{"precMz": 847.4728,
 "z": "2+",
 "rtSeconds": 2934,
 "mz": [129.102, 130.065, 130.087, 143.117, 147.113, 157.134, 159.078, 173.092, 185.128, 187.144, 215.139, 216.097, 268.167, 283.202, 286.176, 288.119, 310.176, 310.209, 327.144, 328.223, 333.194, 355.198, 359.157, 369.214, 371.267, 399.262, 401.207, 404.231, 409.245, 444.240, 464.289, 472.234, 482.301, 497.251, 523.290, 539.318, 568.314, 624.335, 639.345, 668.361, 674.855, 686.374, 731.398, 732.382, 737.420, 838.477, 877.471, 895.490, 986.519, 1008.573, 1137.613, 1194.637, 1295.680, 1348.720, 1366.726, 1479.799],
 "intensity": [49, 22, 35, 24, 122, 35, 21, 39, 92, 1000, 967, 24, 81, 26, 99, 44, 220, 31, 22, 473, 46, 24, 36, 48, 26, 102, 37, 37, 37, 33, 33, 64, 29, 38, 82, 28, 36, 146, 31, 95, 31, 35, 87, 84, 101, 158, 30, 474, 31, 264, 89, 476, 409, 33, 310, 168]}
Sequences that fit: {"TILATGELGTLTNVYK": "99%"}
Calculated mass: 1692.9298 Da | Precursor error: +0.7 ppm | Bonds covered: 13 of 15 | Source protein: Deoxyribose-phosphate aldolase (DERA, Q9Y315) | Protein positions: 189-204 | Protein's organism: Homo sapiens | Neutral mass: 1692.931 Da
Peak annotations: {"187.14": "a2", "215.14": "b2", "1194.64": "y11", "895.49": "y8", "328.22": "b3", "1295.68": "y12", "1366.73": "y13", "1008.57": "y9", "310.18": "y2", "1479.80": "y14", "624.34": "y5", "147.11": "y1", "399.26": "b4", "737.42": "y6", "286.18": "int. LAT", "668.36": "b7-H2O", "185.13": "int. LA", "1137.61": "y10", "731.40": "y14-H2O(2+)", "523.29": "y4", "268.17": "int. LAT-H2O", "129.10": "y1-H2O", "288.12": "int. TGE", "173.09": "int. AT", "409.25": "y3", "359.16": "int. ATGE", "686.37": "b7", "157.13": "int. LA-CO", "130.09": "y1-NH3", "1348.72": "y13-H2O", "674.86": "y13-H2O(2+)", "310.21": "b3-H2O", "639.35": "y12-H2O(2+)", "877.47": "y8-H2O", "482.30": "b5-H2O", "539.32": "b6-H2O", "371.27": "a4", "216.10": "int. TN", "159.08": "int. TG"}

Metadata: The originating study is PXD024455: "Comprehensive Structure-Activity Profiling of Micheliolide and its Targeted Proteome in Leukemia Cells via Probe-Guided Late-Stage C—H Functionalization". Sample species: Homo sapiens. Sample details: strain: M9-ENL1; material: cell lysate; extract: neutravidin pull-down with biotinylated micheliolide probe. Digestion was done with trypsin. Instrument: Q Exactive Plus (fragmentation by HCD).